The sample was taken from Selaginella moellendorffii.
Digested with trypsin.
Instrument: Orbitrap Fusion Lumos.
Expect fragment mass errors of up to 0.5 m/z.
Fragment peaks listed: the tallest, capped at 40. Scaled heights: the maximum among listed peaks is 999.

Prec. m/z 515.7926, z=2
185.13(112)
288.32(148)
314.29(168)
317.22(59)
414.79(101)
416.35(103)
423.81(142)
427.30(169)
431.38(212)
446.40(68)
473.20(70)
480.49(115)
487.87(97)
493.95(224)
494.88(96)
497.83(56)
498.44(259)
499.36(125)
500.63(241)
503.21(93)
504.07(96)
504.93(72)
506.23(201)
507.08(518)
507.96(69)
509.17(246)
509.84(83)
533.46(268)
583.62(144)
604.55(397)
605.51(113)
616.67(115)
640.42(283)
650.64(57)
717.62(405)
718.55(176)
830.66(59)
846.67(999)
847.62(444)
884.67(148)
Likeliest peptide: AIELASEGLK
Confidence: very high
Mods: none; Monoisotopic mass: 1029.5706 Da; Error: +0.0 ppm; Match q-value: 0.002; Termini: one end was not made by the enzyme
Assigned peaks:
317.22: y3
446.40: y4
533.46: y5
604.55: y6
717.62: y7
846.67: y8
423.81: y8^2
314.29: b3
427.30: b4
498.44: b5
884.67: b9
480.49: y9^2 or b5-18
507.08: precursor-18^2
605.51: y6 isotope
718.55: y7 isotope
847.62: y8 isotope